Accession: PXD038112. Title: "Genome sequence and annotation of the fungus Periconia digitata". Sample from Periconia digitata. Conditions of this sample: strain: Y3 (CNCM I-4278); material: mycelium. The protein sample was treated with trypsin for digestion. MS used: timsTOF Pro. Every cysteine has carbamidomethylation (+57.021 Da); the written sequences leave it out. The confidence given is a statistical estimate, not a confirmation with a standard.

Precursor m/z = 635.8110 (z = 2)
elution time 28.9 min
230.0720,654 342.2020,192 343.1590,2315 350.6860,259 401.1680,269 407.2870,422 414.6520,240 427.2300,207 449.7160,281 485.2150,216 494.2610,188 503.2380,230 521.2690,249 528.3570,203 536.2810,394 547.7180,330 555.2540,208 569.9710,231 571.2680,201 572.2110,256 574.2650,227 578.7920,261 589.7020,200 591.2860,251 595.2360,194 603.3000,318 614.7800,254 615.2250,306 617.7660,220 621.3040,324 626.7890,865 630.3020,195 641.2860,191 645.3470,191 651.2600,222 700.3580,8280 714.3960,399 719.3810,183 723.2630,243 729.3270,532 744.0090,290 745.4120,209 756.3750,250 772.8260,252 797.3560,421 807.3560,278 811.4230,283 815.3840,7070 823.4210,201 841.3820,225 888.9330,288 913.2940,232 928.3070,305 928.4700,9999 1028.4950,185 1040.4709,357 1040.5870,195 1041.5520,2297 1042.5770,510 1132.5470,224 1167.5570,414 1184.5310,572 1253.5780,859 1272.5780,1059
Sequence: NDIIDPEALDR (prob. 99%)
PTMs: none | Calculated monoisotopic mass: 1269.6201 Da | Share of listed intensity explained: 65% | Stretches of unproven order: A8-R11
What each peak is:
342.2020 → int(DII)
343.1590 → b3
350.6860 → y6++
571.2680 → b5
578.7920 → y10++
603.3000 → y5
700.3580 → y6
797.3560 → b7
815.3840 → y7
928.4700 → y8
1041.5520 → y9